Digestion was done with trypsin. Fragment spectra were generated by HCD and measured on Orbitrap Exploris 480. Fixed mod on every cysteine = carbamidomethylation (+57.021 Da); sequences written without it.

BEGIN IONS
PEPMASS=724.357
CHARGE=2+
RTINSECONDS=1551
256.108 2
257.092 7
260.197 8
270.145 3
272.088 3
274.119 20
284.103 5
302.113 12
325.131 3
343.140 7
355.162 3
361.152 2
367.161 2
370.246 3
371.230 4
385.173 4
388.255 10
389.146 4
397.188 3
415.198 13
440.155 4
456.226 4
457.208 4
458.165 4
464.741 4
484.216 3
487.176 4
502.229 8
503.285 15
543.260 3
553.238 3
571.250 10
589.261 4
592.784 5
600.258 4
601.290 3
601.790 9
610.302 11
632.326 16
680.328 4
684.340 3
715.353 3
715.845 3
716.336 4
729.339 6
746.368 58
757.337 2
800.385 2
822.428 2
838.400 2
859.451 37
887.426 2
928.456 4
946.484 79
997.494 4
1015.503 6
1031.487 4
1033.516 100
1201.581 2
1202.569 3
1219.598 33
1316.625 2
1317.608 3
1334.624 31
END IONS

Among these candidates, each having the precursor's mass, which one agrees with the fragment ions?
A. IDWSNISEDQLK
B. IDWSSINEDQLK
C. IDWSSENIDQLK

Option B. Ion types: b and y; matched: 11 for A, 14 for B and 12 for C.

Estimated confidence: secure
Peaks accounted for: 1033.52 is y9; 946.48 is y8; 746.37 is y6; 859.45 is y7; 1219.60 is y10; 1334.62 is y11; 274.12 is int. WS; 632.33 is y5; 503.29 is y4; 415.20 is b3; 302.11 is int. DW; 610.30 is y10 2+; 388.26 is y3; 571.25 is b5-H2O; 601.79 is y10-NH3 2+; 502.23 is b4; 260.20 is y2; 343.14 is int. WSS-H2O; 1015.50 is y9-H2O; 729.34 is y6-NH3; 464.74 is y8-H2O 2+; 487.18 is int. NEDQ; 389.15 is int. DWS; 589.26 is b5; 371.23 is y3-NH3; 715.35 is prec-H2O 2+; 715.85 is prec-NH3 2+; 484.22 is b4-H2O; 397.19 is b3-H2O; 684.34 is b6-H2O; 1202.57 is y10-NH3; 370.25 is y3-H2O; 601.29 is y10-H2O 2+; 1317.61 is y11-NH3; 256.11 is int. WS-H2O; 361.15 is int. WSS; 1201.58 is y10-H2O